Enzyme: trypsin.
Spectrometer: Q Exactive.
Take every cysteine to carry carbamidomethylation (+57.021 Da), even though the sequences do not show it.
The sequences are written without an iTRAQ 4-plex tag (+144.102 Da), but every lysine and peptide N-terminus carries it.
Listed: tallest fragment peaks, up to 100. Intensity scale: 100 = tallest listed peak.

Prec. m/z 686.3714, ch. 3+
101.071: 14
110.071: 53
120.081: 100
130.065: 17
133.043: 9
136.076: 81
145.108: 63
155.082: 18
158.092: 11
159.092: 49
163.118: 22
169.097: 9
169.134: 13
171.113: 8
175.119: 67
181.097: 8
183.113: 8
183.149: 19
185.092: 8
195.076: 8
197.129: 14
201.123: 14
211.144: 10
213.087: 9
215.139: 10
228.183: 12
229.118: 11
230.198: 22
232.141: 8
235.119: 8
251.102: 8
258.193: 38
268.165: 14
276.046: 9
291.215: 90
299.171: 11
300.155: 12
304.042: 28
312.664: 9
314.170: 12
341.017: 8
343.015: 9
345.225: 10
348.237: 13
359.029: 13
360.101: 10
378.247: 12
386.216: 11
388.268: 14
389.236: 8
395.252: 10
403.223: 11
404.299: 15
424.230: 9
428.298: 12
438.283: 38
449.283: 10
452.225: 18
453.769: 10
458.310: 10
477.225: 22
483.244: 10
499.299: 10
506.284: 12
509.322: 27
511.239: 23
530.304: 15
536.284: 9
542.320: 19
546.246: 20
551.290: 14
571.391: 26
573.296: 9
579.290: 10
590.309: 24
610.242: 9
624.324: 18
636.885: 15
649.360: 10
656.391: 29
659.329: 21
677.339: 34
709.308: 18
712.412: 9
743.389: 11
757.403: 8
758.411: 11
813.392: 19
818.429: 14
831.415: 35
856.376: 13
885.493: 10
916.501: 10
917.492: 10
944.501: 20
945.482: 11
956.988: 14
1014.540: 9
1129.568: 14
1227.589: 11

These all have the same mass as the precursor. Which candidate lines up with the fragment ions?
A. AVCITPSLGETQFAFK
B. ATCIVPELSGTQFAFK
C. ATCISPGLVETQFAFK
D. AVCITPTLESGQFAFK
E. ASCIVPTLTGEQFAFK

ATCISPGLVETQFAFK, candidate C. Matched fragment ions of the b and y series: 7 for A, 7 for B, 11 for C, 4 for D and 5 for E.

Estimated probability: 99%
Annotated peaks: 101.071 = imm Q, 120.081 = imm F, 133.043 = imm C(cam), 145.108 = intact tag, 268.165 = int PGL, 291.215 = y1, 438.283 = y2, 477.225 = b3, 509.322 = y3, 590.309 = b4, 656.391 = y4, 659.329 = b5-H2O, 677.339 = b5, 831.415 = b7, 885.493 = y6, 916.501 = a8, 944.501 = b8, 1014.540 = y7